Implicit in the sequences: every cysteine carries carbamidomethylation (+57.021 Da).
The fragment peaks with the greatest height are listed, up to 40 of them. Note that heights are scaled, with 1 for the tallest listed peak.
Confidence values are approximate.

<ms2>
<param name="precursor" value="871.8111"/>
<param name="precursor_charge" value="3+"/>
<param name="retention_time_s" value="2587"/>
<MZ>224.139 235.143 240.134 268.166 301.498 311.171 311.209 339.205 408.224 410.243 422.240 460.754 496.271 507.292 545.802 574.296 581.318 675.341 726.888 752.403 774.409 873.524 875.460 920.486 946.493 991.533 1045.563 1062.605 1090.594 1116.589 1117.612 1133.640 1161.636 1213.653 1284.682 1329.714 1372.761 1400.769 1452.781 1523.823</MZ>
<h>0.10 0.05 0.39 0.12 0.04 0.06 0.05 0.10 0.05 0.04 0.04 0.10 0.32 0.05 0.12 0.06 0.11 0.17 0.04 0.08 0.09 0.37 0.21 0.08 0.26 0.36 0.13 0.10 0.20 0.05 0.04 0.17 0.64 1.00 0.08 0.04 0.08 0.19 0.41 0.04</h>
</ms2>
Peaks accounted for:
* 574.296 = y5
* 675.341 = y6
* 774.409 = y7
* 875.460 = y8
* 946.493 = y9
* 1045.563 = y10
* 1116.589 = y11
* 1213.653 = y12
* 1284.682 = y13
* 1452.781 = y15
* 726.888 = y15++
* 1523.823 = y16
* 752.403 = b7
* 920.486 = b9
* 460.754 = b9++
* 991.533 = b10
* 496.271 = b10++
* 1090.594 = b11
* 545.802 = b11++
* 1161.636 = b12
* 581.318 = b12++
* 1329.714 = b14
* 1400.769 = b15
* 1062.605 = a11
* 1133.640 = a12
* 1372.761 = a15
* 240.134 = internal APA
* 268.166 = internal VAP
* 311.171 = internal APAA
* 339.205 = internal PAAV
* 408.224 = internal PAAPA
* 410.243 = internal PAAVA
* 507.292 = internal PAAVAP
Plausible peptides:
1. AVQRPEAPAAVAPAAPAVATVTAQAER	firm
Precursor mass error: +3.1 ppm
Bonds covered: 14 of 26
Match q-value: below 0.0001
Residues whose order the peaks leave open: A1-A7, P8-A9, P13-A14, A23-R27

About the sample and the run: Sampled organism(s): Streptomyces peucetius subsp. caesius. Enzyme: trypsin. Instrument: Q Exactive HF (fragmentation by HCD).